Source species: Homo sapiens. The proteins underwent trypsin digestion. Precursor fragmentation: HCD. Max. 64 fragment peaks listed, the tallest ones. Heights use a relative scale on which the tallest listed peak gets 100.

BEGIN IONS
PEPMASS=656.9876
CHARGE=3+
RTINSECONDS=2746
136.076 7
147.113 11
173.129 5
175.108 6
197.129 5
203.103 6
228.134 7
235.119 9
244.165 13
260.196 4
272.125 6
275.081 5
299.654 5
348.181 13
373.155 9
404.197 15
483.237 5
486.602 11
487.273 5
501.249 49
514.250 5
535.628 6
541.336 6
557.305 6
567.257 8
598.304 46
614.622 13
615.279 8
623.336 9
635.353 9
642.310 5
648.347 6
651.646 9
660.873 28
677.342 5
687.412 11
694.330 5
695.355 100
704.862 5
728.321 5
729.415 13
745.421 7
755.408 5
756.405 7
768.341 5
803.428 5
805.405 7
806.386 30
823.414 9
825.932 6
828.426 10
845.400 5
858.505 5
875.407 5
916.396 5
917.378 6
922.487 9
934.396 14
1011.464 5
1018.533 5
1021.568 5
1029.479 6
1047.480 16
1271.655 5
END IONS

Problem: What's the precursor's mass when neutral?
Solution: (m/z − 1.00728) × 3 = 1967.941 Da.

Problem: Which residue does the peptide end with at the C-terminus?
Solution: Residue: lysine (K).

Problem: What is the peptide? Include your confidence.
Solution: TTSLEQC[Carbamidomethyl]NIVQPPPPC[Carbamidomethyl]K
Match probability: 99%
Could also be: n/a

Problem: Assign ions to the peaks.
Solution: y1 147.11, a2 175.11, b2 203.10, internal-NI 228.13, b3-H2O 272.13, internal-C[Carbamidomethyl]N 275.08, y5++ 299.65, y6++ 348.18, y3 404.20, y4-H2O 483.24, y4 501.25, b5-H2O 514.25, y5 598.30, b6-H2O 642.31, y6 695.36, y7-NH3 806.39, y7 823.41, y8 922.49, b8 934.40, y9-NH3 1018.53, b9 1047.48